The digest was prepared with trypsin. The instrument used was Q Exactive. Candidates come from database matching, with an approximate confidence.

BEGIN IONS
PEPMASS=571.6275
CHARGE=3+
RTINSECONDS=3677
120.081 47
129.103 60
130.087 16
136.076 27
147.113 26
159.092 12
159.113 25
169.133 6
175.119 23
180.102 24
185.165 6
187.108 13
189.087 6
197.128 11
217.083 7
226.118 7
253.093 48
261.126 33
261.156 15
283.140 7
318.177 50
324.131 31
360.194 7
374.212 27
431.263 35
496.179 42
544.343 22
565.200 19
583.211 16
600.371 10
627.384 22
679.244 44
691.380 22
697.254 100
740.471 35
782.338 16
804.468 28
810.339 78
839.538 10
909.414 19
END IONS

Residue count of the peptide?
A total of 15 residues.

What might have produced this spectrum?
DHAD[Carbamidomethyl]SNIVIM[Oxidation]LIGNK (prob. 0.90)

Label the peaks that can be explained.
147.113 y1
261.156 y2
318.177 y3
431.263 y4
544.343 y5
691.380 y6
804.468 y7
253.093 b2
324.131 b3
496.179 b4
583.211 b5
697.254 b6
810.339 b7
909.414 b8
129.103 y1-H2O
130.087 y1-NH3
627.384 y6-CH4SO
740.471 y7-CH4SO
839.538 y8-CH4SO
565.200 b5-H2O
679.244 b6-H2O
782.338 a7
261.126 IM[Oxidation] internal
360.194 VIM[Oxidation] internal
374.212 IM[Oxidation]L internal